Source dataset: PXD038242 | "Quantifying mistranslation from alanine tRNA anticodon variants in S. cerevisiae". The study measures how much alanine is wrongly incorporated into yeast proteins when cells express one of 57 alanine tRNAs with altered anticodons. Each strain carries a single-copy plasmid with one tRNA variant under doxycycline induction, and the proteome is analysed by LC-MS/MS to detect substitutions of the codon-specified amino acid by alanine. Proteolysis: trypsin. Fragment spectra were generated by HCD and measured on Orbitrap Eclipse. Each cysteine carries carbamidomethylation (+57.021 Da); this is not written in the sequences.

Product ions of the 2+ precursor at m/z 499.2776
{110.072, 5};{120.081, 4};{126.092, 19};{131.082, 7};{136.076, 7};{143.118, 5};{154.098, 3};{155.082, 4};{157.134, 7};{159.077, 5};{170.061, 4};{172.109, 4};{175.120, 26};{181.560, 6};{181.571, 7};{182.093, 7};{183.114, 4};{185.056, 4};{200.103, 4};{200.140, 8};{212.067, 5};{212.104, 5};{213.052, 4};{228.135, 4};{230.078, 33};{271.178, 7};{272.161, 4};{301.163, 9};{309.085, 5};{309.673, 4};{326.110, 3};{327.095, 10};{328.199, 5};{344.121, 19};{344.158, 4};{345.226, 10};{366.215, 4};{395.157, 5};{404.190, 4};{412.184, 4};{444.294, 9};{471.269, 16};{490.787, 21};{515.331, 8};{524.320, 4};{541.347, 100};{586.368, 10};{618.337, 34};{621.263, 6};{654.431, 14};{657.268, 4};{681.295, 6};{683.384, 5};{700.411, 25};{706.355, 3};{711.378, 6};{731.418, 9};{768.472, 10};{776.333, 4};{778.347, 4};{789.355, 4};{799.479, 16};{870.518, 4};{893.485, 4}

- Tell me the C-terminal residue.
  R (arginine).

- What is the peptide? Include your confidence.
  * DNNLPVK(ac)R (0.99)

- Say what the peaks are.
  126.09: immonium K(ac)-NH3; 143.12: immonium K(ac); 175.12: y1; 200.14: NL-CO internal; 212.07: b2-H2O; 213.05: b2-NH3; 228.14: NL internal; 230.08: b2; 271.18: y4++; 326.11: b3-H2O; 327.10: b3-NH3; 328.20: y2-NH3; 344.12: b3; 345.23: y2; 444.29: y3; 524.32: y4-NH3; 541.35: y4; 654.43: y5; 768.47: y6

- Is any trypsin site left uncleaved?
  None present.

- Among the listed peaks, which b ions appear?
  b2 and b3.

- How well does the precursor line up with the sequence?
  Computed m/z 499.2749, giving +5.4 ppm error.

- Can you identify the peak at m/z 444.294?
  Assignment for m/z 444.294: y3, i.e. the last 3 residues (VKR), charge 1+.